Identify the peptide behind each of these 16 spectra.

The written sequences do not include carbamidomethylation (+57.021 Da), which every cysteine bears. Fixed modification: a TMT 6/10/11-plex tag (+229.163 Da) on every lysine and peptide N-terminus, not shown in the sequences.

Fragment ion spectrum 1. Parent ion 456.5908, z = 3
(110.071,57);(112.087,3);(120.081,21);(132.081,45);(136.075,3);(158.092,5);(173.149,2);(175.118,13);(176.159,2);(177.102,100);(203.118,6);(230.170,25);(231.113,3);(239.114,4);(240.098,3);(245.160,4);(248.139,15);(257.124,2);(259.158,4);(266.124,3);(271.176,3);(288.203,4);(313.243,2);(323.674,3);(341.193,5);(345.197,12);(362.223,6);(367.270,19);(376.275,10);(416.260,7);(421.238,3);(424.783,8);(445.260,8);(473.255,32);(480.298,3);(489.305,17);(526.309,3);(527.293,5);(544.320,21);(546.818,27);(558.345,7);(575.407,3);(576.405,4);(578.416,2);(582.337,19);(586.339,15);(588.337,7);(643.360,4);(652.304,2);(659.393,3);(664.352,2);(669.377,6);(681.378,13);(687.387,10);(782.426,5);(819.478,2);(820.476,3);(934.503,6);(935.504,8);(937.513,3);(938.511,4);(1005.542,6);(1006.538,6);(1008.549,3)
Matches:
1. DQLTHQQLR, confident, 99%
Modifications: only the fixed ones | Intensity explained: 41% | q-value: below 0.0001 | Order not fixed by the main ion series: none
Fragment matches:
175.118	y1
288.203	y2
416.260	y3
544.320	y4
681.378	y5
341.193	y5(2+)
782.426	y6
345.197	b1
473.255	b2
586.339	b3
687.387	b4
158.092	y1-17
271.176	y2-17
526.309	y4-18
527.293	y4-17
664.352	y5-17
1006.538	y8-17
669.377	b4-18
445.260	a2
558.345	a3
659.393	a4
110.071	immonium H
112.087	immonium R-17
230.170	tag ion

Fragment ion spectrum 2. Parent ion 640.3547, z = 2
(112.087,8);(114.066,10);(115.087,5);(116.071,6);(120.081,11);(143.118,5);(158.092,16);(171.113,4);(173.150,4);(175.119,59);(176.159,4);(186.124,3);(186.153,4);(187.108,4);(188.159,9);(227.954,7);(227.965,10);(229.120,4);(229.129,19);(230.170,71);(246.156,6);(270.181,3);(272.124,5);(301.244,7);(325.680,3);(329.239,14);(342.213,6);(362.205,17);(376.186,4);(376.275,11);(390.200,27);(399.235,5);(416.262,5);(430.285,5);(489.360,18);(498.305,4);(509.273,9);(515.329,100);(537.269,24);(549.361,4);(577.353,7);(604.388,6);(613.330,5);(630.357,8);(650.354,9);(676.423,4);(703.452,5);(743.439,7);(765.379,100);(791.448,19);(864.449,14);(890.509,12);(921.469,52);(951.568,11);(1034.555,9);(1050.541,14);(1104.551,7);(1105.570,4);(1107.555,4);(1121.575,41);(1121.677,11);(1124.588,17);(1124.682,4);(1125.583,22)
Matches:
1. CFLDVGLAR, confident, 99%
Modifications: only the fixed ones | Intensity explained: 67% | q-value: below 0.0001 | Order not fixed by the main ion series: none
Fragment matches:
175.119	y1
246.156	y2
416.262	y4
515.329	y5
630.357	y6
743.439	y7
890.509	y8
390.200	b1
537.269	b2
650.354	b3
765.379	b4
864.449	b5
921.469	b6
1034.555	b7
158.092	y1-17
229.129	y2-17
342.213	y3-17
399.235	y4-17
498.305	y5-17
613.330	y6-17
362.205	a1
509.273	a2
143.118	GL-28 internal
171.113	GL internal
229.120	LD internal
270.181	VGL internal
272.124	DVG internal
376.186	FLD internal
112.087	immonium R-17
120.081	immonium F
230.170	tag ion

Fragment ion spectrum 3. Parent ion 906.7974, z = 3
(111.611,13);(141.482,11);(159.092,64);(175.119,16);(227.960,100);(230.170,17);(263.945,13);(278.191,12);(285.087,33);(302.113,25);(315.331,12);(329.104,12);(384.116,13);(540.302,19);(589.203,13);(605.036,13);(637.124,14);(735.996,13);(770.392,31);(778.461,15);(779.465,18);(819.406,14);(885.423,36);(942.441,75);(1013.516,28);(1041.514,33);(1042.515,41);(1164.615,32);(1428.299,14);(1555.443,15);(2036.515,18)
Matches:
1. FYTEDGVWDLVGNNTPVFFIR, probable, 90%
Modifications: only the fixed ones | Intensity explained: 55% | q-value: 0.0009 | Taxon: Drosophila melanogaster | Order not fixed by the main ion series: F1-Y2, T3-E4, W8-V11, G12-T15, P16-I20
Fragment matches:
175.119	y1
778.461	y6
1164.615	y10
540.302	b2
770.392	b4
885.423	b5
942.441	b6
1041.514	b7
1013.516	a7
302.113	WD internal
159.092	immonium W
230.170	tag ion
1042.515	b7 M+1

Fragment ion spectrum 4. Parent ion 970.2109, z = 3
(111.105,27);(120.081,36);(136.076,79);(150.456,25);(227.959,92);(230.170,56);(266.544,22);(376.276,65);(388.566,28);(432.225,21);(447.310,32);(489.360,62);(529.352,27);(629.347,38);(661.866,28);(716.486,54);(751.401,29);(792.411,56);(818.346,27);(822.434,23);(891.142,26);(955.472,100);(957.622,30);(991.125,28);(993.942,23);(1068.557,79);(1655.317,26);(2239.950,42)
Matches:
1. NGIDYYIQLSDALQQQLVQLK, probable, 90%
Modifications: only the fixed ones | Intensity explained: 52% | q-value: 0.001 | Taxon: Drosophila melanogaster | Order not fixed by the main ion series: N1-D4, Q8-Q15, Q16-L17, V18-Q19
Fragment matches:
376.276	y1
489.360	y2
716.486	y4
957.622	y6
629.347	b4
792.411	b5
955.472	b6
1068.557	b7
136.076	immonium Y
230.170	tag ion

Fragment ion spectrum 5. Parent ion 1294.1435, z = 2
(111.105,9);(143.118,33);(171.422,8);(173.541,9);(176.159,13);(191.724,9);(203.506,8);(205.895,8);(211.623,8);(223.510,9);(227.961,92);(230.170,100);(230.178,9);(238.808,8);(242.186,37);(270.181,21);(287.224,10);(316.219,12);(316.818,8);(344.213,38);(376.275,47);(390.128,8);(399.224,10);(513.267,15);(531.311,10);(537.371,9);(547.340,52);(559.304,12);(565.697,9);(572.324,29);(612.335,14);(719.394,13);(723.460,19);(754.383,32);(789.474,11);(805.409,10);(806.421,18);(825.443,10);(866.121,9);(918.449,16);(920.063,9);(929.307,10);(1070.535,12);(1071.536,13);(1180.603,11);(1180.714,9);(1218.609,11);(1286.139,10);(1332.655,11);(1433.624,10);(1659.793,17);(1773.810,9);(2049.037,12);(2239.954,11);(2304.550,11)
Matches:
1. NSQTSGGGWINSVSFSSDGNK, probable, 90%
Modifications: only the fixed ones | Intensity explained: 32% | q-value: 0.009 | Taxon: Drosophila melanogaster | Order not fixed by the main ion series: S2-Q3, T4-G8, W9-V13, S14-D18, G19-N20
Fragment matches:
376.275	y1
547.340	y3
1070.535	y8
344.213	b1
559.304	b3
918.449	b8
316.219	a1
531.311	a3
230.170	tag ion
1071.536	y8 M+1

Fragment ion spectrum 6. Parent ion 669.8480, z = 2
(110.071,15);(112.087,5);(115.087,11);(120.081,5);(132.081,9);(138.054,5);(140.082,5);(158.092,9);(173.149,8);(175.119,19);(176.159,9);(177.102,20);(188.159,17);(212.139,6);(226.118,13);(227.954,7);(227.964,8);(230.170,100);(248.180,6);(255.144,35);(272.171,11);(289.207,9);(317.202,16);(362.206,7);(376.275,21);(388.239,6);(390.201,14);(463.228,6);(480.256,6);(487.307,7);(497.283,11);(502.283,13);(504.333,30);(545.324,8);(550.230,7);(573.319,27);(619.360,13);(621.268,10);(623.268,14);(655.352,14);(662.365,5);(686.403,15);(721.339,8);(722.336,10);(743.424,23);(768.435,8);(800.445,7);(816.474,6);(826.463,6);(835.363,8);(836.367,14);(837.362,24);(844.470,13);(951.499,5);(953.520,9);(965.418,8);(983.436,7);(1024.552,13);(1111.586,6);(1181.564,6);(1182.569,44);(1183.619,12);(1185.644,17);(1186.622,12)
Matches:
1. CCAVDQK, probable, 90%
Modifications: only the fixed ones | Intensity explained: 25% | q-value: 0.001 | Order not fixed by the main ion series: none
Fragment matches:
376.275	y1
504.333	y2
619.360	y3
390.201	b1
550.230	b2
621.268	b3
835.363	b5
487.307	y2-17
362.206	a1
230.170	tag ion

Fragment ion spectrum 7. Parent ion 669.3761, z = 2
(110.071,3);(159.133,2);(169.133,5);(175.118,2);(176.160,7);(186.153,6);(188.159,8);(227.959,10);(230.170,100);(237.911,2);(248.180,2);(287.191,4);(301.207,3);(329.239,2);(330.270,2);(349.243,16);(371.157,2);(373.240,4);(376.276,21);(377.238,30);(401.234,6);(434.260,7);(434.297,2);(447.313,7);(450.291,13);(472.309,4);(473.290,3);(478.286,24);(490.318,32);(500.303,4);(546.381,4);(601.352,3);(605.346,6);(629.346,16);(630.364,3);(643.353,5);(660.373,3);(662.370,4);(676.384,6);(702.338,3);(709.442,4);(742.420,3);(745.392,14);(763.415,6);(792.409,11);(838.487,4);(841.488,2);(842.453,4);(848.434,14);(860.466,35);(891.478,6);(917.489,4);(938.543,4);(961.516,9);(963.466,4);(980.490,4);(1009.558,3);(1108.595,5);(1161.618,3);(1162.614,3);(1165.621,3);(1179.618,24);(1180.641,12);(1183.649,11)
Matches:
1. FTPSADNK, confident, 99%
Modifications: only the fixed ones | Intensity explained: 57% | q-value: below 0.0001 | Taxon: Drosophila melanogaster | Order not fixed by the main ion series: none
Fragment matches:
376.276	y1
490.318	y2
605.346	y3
676.384	y4
763.415	y5
860.466	y6
961.516	y7
377.238	b1
478.286	b2
662.370	b4
848.434	b6
472.309	y2-18
473.290	y2-17
842.453	y6-18
349.243	a1
450.291	a2
660.373	p-18(2+)
371.157	PSAD internal
230.170	tag ion

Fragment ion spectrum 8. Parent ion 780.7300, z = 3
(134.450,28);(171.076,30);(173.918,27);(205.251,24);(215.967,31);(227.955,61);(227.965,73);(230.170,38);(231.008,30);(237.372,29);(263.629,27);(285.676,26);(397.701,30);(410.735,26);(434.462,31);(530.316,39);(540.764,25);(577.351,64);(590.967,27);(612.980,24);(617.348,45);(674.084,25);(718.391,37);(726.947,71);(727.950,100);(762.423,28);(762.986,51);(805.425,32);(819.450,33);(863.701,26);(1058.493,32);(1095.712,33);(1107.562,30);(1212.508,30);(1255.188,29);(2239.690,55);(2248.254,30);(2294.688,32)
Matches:
1. QTASTSQGSGVGGSSGGQSNK, probable, 90%
Modifications: only the fixed ones | Intensity explained: 25% | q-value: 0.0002 | Taxon: Drosophila melanogaster | Order not fixed by the main ion series: Q1-A3, Q7-V11, G12-S15, G17-Q18, S19-K21
Fragment matches:
577.351	y3
762.423	y5
819.450	y6
1107.562	y10
530.316	b3
617.348	b4
718.391	b5
805.425	b6
230.170	tag ion

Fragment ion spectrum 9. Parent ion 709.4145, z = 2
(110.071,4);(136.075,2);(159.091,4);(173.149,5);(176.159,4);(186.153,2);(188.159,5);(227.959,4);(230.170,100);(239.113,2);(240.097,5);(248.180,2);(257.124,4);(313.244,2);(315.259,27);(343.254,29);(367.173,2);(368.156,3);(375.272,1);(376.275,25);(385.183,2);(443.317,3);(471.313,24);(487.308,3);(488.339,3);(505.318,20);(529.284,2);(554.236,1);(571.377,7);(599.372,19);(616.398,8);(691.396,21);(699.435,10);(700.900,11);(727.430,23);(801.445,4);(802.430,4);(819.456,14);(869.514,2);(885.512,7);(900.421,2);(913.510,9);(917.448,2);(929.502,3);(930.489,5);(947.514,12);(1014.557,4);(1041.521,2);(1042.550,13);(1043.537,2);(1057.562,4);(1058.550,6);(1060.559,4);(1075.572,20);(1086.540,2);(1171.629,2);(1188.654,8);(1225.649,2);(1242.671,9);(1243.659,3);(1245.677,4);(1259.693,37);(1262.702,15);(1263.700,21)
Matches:
1. IQQQWEK, confident, 99%
Modifications: only the fixed ones | Intensity explained: 72% | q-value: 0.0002 | Taxon: Drosophila melanogaster | Order not fixed by the main ion series: none
Fragment matches:
376.275	y1
505.318	y2
691.396	y3
819.456	y4
947.514	y5
1075.572	y6
343.254	b1
471.313	b2
599.372	b3
727.430	b4
913.510	b5
1042.550	b6
487.308	y2-18
801.445	y4-18
802.430	y4-17
929.502	y5-18
930.489	y5-17
1057.562	y6-18
1058.550	y6-17
529.284	y6-18(2+)
315.259	a1
443.317	a2
571.377	a3
699.435	a4
885.512	a5
1014.557	a6
700.900	p-17(2+)
257.124	QQ internal
385.183	QQQ internal
159.091	immonium W
230.170	tag ion

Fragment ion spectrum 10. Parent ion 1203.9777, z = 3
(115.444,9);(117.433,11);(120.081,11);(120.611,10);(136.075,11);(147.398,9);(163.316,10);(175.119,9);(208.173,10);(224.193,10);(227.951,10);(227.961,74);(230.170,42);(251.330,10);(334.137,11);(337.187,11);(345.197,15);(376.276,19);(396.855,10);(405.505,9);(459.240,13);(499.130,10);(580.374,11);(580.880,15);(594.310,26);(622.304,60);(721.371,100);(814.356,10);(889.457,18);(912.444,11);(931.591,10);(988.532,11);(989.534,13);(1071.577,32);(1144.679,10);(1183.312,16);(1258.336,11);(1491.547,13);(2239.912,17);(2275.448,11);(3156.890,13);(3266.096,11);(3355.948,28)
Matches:
1. DNYVPAVSALEQDIIEVDADTKEM(ox)LK, probable, 90%
Modifications: oxidation on M24 | Intensity explained: 42% | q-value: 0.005 | Taxon: Drosophila melanogaster | Order not fixed by the main ion series: P5-A6, S8-L25
Fragment matches:
376.276	y1
345.197	b1
459.240	b2
622.304	b3
721.371	b4
889.457	b6
988.532	b7
594.310	a3
136.075	immonium Y
230.170	tag ion
989.534	b7 M+1

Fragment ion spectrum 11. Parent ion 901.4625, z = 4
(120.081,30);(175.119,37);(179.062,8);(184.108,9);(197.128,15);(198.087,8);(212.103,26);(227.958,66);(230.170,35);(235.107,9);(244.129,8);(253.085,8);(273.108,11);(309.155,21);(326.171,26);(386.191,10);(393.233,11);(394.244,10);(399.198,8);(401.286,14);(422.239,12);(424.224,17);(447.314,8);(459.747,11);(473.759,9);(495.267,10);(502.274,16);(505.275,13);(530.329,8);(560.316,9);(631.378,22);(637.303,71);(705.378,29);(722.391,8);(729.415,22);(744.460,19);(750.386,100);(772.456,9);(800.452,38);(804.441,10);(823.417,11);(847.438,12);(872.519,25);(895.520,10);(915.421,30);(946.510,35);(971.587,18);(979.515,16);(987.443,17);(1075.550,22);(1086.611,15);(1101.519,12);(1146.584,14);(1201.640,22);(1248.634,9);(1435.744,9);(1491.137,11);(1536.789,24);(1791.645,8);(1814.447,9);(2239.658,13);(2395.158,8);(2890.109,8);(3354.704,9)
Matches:
1. YEDIPVEATGQNVPPNITSFDDVQLTEIIR, confident, 99%
Modifications: only the fixed ones | Intensity explained: 59% | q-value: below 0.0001 | Order not fixed by the main ion series: E2-D3, T9-V13, P14-I17, S19-F20
Fragment matches:
175.119	y1
401.286	y3
530.329	y4
631.378	y5
744.460	y6
872.519	y7
971.587	y8
1086.611	y9
1201.640	y10
1435.744	y12
1536.789	y13
979.515	y17(2+)
393.233	b1
637.303	b3
750.386	b4
847.438	b5
946.510	b6
1075.550	b7
1146.584	b8
722.391	a4
184.108	PN-28 internal
197.128	PV internal
212.103	PN internal
235.107	SF internal
309.155	PPN internal
326.171	DIP internal
399.198	GQNV internal
422.239	PPNI internal
120.081	immonium F
230.170	tag ion

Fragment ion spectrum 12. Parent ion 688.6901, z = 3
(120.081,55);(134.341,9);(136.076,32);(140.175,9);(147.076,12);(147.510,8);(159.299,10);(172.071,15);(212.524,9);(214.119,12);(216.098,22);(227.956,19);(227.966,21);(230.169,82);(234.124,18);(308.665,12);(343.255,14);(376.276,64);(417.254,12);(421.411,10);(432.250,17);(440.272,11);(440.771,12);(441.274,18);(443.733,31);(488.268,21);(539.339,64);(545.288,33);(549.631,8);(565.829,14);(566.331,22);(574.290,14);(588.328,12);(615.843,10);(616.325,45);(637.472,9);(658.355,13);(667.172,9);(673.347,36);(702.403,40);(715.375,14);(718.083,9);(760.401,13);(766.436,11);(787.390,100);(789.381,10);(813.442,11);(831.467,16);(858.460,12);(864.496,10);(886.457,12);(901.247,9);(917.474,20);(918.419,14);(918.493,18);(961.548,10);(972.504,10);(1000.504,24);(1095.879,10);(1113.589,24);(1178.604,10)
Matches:
1. GGGSGAGNVNFSQYYK, confident, 99%
Modifications: only the fixed ones | Intensity explained: 58% | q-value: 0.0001 | Taxon: Drosophila melanogaster | Order not fixed by the main ion series: G1-G2, G3-S4, F11-Q13
Fragment matches:
376.276	y1
539.339	y2
702.403	y3
1178.604	y7
574.290	y14(3+)
488.268	b4
545.288	b5
616.325	b6
673.347	b7
787.390	b8
886.457	b9
1000.504	b10
813.442	y4-17
588.328	a6
858.460	a9
972.504	a10
172.071	GN internal
214.119	NV internal
216.098	SQ internal
120.081	immonium F
136.076	immonium Y
230.169	tag ion

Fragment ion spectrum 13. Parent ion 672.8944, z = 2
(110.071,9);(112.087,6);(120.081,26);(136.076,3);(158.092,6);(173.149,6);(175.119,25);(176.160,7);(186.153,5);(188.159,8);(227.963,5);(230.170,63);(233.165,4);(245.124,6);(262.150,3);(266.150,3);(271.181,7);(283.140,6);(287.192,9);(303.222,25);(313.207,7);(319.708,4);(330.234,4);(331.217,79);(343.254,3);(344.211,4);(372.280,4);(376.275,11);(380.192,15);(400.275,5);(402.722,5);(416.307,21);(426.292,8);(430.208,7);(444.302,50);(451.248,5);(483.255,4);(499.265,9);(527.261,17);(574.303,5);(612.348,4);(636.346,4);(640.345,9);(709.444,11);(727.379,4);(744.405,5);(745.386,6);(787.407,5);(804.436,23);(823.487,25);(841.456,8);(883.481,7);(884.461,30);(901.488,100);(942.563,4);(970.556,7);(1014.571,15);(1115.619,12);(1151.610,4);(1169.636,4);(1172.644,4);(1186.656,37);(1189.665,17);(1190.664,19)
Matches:
1. TIPPANFISR, confident, 99%
Modifications: only the fixed ones | Intensity explained: 72% | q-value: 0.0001 | Taxon: Drosophila melanogaster | Order not fixed by the main ion series: P4-A5
Fragment matches:
175.119	y1
262.150	y2
636.346	y5
804.436	y7
402.722	y7(2+)
901.488	y8
451.248	y8(2+)
1014.571	y9
331.217	b1
444.302	b2
709.444	b5
823.487	b6
970.556	b7
158.092	y1-17
245.124	y2-17
787.407	y7-17
883.481	y8-18
884.461	y8-17
426.292	b2-18
303.222	a1
416.307	a2
942.563	a7
266.150	PPA internal
283.140	PAN internal
380.192	PPAN internal
430.208	PANF internal
527.261	PPANF internal
640.345	PPANFI internal
112.087	immonium R-17
120.081	immonium F
230.170	tag ion

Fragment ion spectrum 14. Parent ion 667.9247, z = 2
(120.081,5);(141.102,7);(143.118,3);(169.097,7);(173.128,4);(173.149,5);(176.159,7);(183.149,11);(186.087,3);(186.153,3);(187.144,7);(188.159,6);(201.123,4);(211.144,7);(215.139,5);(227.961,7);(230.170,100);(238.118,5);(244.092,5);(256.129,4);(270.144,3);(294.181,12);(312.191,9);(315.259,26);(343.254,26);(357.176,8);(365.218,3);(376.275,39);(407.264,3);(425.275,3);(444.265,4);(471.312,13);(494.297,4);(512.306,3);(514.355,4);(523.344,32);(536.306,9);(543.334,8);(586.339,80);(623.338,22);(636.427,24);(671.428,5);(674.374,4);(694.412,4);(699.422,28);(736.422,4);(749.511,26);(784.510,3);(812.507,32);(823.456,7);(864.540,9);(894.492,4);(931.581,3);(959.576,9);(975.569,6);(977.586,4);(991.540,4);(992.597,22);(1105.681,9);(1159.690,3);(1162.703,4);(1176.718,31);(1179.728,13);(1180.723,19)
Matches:
1. IQDILFK, confident, 99%
Modifications: only the fixed ones | Intensity explained: 63% | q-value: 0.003 | Order not fixed by the main ion series: none
Fragment matches:
376.275	y1
523.344	y2
636.427	y3
749.511	y4
864.540	y5
992.597	y6
343.254	b1
471.312	b2
586.339	b3
699.422	b4
812.507	b5
959.576	b6
975.569	y6-17
315.259	a1
671.428	a4
784.510	a5
931.581	a6
244.092	QD internal
357.176	QDI internal
120.081	immonium F
230.170	tag ion

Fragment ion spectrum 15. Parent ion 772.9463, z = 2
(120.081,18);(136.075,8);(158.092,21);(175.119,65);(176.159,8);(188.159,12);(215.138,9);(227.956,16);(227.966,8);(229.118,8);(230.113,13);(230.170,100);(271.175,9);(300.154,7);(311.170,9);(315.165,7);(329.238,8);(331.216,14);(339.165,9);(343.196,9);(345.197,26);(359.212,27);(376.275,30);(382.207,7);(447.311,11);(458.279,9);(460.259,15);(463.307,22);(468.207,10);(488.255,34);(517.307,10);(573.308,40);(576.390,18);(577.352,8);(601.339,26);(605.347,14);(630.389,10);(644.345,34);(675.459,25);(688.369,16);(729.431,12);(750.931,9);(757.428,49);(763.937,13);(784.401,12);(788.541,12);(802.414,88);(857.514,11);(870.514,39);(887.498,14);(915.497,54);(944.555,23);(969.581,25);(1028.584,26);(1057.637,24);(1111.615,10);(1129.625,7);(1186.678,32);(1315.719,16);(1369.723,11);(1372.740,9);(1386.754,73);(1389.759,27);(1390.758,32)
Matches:
1. EELSNILTQLR, confident, 99%
Modifications: only the fixed ones | Intensity explained: 49% | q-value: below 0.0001 | Taxon: Drosophila melanogaster | Order not fixed by the main ion series: Q9-L10
Fragment matches:
175.119	y1
517.307	y4
630.389	y5
857.514	y7
944.555	y8
1057.637	y9
1186.678	y10
359.212	b1
488.255	b2
601.339	b3
688.369	b4
802.414	b5
915.497	b6
1028.584	b7
1129.625	b8
158.092	y1-17
271.175	y2-17
784.401	b5-18
1111.615	b8-18
331.216	a1
460.259	a2
887.498	a6
763.937	p-18(2+)
315.165	LSN internal
343.196	LTQ internal
230.170	tag ion

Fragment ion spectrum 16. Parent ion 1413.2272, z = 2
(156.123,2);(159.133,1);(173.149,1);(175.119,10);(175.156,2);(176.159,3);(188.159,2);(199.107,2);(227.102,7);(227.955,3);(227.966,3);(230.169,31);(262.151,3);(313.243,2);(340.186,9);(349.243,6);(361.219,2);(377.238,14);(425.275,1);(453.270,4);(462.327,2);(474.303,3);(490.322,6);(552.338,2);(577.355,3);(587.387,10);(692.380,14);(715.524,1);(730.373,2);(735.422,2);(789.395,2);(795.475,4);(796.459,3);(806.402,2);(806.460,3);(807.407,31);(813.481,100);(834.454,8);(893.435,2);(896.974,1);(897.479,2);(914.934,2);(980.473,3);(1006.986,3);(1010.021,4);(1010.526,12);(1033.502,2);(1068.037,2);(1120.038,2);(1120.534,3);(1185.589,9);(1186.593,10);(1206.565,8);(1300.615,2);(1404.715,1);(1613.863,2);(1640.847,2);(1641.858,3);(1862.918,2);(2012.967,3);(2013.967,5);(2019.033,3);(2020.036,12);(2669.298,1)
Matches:
1. FLSDDPESYKPCDPEIIVSR, confident, 99%
Modifications: only the fixed ones | Intensity explained: 82% | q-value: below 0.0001 | Taxon: Drosophila melanogaster | Order not fixed by the main ion series: P6-E7, Y9-K10, P11-D13, P14-E15
Fragment matches:
175.119	y1
262.151	y2
361.219	y3
474.303	y4
587.387	y5
813.481	y7
1185.589	y10
896.974	y13(2+)
2019.033	y15
1010.021	y15(2+)
377.238	b1
490.322	b2
577.355	b3
692.380	b4
807.407	b5
1033.502	b7
1120.534	b8
1640.847	b10
2012.967	b13
1006.986	b13(2+)
1120.038	b15(2+)
795.475	y7-18
796.459	y7-17
789.395	b5-18
349.243	a1
462.327	a2
1404.715	p-17(2+)
199.107	PE-28 internal
227.102	PE internal
340.186	PEI internal
453.270	PEII internal
552.338	PEIIV internal
730.373	KPCD internal
834.454	PESYK internal
230.169	tag ion
897.479	y13(2+) M+1
1186.593	y10 M+1
1641.858	b10 M+1
2013.967	b13 M+1

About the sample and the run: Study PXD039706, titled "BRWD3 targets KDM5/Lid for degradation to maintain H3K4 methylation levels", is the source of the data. Organism of origin: Drosophila melanogaster. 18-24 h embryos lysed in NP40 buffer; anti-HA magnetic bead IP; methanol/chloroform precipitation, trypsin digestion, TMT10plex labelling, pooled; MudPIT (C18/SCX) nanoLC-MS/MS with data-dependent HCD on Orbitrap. Conditions of this sample: material: embryos; time: 18-24 h after egg laying; extract: anti-HA immunoprecipitation; mixed conditions: BRWD3-HA IP and Oregon-R control IP, 3 replicates each. Protease for the digest: trypsin. Measured on Orbitrap Fusion (HCD).